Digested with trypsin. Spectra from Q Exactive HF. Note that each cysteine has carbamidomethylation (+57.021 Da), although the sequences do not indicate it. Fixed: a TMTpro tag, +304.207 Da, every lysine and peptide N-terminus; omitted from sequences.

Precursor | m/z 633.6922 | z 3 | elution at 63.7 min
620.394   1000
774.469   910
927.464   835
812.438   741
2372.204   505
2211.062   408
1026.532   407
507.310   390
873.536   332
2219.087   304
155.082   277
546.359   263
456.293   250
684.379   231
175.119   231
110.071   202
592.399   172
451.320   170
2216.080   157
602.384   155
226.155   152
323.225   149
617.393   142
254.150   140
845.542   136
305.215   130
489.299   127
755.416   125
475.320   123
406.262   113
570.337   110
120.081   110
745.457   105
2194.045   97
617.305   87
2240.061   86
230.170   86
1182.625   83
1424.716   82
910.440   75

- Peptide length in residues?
  16 residues.

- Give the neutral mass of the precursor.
  M = (m/z − 1.00728) × 3 = 1898.055 Da.

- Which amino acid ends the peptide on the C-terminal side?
  The residue is arginine (R).

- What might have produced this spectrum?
  TTLPGVVDGANNPAIR [near certain]

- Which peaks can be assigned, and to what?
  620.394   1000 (b3)
774.469   910 (b5)
927.464   835 (y9)
812.438   741 (y8)
2372.204   505 (unassigned)
2211.062   408 (unassigned)
1026.532   407 (y10)
507.310   390 (b2)
873.536   332 (b6)
2219.087   304 (unassigned)
155.082   277 (internal PG)
546.359   263 (unassigned)
456.293   250 (y4)
684.379   231 (y6)
175.119   231 (y1)
110.071   202 (unassigned)
592.399   172 (a3)
451.320   170 (unassigned)
2216.080   157 (unassigned)
602.384   155 (b3-H2O)
226.155   152 (unassigned)
323.225   149 (unassigned)
617.393   142 (unassigned)
254.150   140 (internal PGV)
845.542   136 (a6)
305.215   130 (intact tag)
489.299   127 (b2-H2O)
755.416   125 (y7)
475.320   123 (unassigned)
406.262   113 (b1)
570.337   110 (y5)
120.081   110 (unassigned)
745.457   105 (unassigned)
2194.045   97 (unassigned)
617.305   87 (unassigned)
2240.061   86 (unassigned)
230.170   86 (unassigned)
1182.625   83 (y12)
1424.716   82 (unassigned)
910.440   75 (y9-NH3)

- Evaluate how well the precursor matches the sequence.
  The theoretical m/z is 633.6921, which gives an error of +0.1 ppm.